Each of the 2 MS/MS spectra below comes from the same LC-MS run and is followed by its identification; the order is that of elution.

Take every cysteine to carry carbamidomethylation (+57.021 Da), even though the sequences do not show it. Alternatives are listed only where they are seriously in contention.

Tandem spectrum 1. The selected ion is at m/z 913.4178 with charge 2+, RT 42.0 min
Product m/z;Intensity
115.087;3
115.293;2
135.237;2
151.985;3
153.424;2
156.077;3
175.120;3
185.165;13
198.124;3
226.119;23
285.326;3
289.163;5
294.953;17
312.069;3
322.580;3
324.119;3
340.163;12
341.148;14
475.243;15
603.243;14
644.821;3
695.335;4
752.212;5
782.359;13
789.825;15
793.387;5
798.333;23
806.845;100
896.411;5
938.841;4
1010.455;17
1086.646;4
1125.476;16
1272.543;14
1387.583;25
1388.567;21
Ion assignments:
ion	m/z
y1 +R	175.120
y2 +N	289.163
y3 +W	475.243
y5 +GY	695.335
y6 +S	782.359
y7 +N	896.411
y8 +N	1010.455
y9 +D	1125.476
y10 +F	1272.543
y11 +D	1387.583
y13 2+ +PQ	806.845
y13-NH3 2+	798.333
a2	185.165
PQ-CO internal	198.124
PQ internal	226.119
PQD internal	341.148
PQDFD internal	603.243
ID: IVPQDFDNNSGYWNR picked at isotope +1 [90%]
Chemical formula: C81H113N23O26
Organism: Homo sapiens

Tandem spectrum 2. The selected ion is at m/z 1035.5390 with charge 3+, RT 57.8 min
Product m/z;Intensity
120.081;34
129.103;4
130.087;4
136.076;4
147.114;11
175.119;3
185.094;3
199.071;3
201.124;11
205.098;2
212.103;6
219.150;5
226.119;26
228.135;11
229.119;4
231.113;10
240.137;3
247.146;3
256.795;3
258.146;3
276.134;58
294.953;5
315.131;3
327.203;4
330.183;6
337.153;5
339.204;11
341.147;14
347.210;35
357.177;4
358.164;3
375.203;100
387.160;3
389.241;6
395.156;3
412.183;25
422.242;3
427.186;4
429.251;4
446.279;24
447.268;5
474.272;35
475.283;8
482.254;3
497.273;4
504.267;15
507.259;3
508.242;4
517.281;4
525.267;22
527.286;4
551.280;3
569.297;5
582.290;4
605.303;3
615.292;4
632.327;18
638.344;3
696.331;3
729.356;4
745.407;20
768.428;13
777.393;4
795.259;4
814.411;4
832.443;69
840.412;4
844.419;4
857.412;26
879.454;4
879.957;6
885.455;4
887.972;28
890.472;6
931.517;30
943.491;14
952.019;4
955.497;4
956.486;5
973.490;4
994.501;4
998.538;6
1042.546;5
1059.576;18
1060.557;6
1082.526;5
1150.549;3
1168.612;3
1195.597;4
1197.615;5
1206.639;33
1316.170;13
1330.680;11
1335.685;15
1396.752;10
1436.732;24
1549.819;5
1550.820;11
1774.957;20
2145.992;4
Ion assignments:
ion	m/z
y1 +K	147.114
y3 +LE	389.241
y4 +D	504.267
y5 +Q	632.327
y6 +L	745.407
y7 +S	832.443
y8 +V	931.517
y9 +Q	1059.576
y10 +F	1206.639
y11 +E	1335.685
y12 +T	1436.732
y13 +L	1549.819
y15 2+ +PQ	887.972
y23 2+	1316.170
b3 +GAF	276.134
b4 +V	375.203
b5 +V	474.272
b8 +PNE	814.411
b9 +A	885.455
b10 +I	998.538
b13 +GFQ	1330.680
y1-H2O	129.103
y1-NH3	130.087
y2-H2O	258.146
y5-NH3	615.292
y9-NH3	1042.546
y15-NH3 2+	879.454
y16-NH3 2+	943.491
a4	347.210
a5	446.279
SL internal	201.124
GF internal	205.098
PN internal	212.103
FV-CO internal	219.150
QP internal	226.119
QV internal	228.135
DL internal	229.119
FV internal	247.146
NEA internal	315.131
PQL internal	339.204
PNE internal	341.147
LQD internal	357.177
DLE internal	358.164
PNEA internal	412.183
PNEAI internal	525.267
PQLTE internal	569.297
PNEAIG internal	582.290
immonium F	120.081
y15-NH3 2+ 13C	879.957
ID: GAFVVPNEAIGFQPQLTEFQVSLQDLEK [99%]
Chemical formula: C142H218N34O44
Organism: Homo sapiens

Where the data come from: The sample was taken from Homo sapiens. Frag. method: HCD.